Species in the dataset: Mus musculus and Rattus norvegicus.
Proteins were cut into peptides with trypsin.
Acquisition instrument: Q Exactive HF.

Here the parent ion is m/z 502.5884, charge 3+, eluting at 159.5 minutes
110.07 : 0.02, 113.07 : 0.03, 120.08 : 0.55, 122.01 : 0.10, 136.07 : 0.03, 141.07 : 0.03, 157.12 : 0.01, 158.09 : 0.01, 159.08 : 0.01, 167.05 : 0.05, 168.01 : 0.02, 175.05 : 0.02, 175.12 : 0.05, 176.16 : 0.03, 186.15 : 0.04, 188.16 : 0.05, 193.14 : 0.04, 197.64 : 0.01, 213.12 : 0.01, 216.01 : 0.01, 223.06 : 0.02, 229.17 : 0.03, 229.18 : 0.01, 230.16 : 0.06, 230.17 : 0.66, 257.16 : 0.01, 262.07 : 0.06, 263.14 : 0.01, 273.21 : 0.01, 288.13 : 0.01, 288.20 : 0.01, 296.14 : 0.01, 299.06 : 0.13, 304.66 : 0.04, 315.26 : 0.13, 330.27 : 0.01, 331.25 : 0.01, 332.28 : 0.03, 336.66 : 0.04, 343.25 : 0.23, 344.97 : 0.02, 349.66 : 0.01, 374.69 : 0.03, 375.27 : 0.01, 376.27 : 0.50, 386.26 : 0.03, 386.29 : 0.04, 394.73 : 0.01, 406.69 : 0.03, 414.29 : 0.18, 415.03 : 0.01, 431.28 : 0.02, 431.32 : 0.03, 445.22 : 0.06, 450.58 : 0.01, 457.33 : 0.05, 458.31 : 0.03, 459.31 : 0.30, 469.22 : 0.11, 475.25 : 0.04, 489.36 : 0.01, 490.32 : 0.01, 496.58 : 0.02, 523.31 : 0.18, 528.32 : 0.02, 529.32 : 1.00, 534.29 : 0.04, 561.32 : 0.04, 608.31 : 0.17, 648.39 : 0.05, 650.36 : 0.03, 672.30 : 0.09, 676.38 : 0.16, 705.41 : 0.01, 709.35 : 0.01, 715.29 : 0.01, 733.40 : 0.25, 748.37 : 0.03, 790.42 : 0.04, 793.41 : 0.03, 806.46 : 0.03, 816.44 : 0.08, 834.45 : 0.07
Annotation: 376.27 is y1 +K(+229.16), 523.31 is y2 +M(+15.99), 672.30 is y3 +C(+45.99), 336.66 is y3^2, 343.25 is b1 +(+229.16)-L, 414.29 is b2 +A, 529.32 is b3 +D, 676.38 is b4 +F, 733.40 is b5 +G, 834.45 is b6 +T, 459.31 is y2-CH4SO, 608.31 is y3-CH4SO, 304.66 is y3-CH4SO^2, 709.35 is y4-CH4SO, 406.69 is y5-H2O^2, 816.44 is b6-H2O, 315.26 is a1, 386.29 is a2, 648.39 is a4, 705.41 is a5, 806.46 is a6, 496.58 is precursor-H2O^3, 141.07 is internal GT-H2O, 159.08 is internal GT, 120.08 is imm. F, 230.17 is intact tag
What it could be:
  (+229.16)-LADFGTC(+45.99)M(+15.99)K(+229.16) (near certain)
Modified residues: a TMT 6/10/11-plex tag on the N-terminus, methylthio (MMTS) blocking on C7, oxidation on M8 and a TMT 6/10/11-plex tag on K9 | Molecular formula: C59[13C]8H110N12[15N]2O18S3 | Error: -4.0 ppm | Backbone bonds with an ion: 8 of 8 | Observed mass: 1504.743 Da | Order taken from the database: none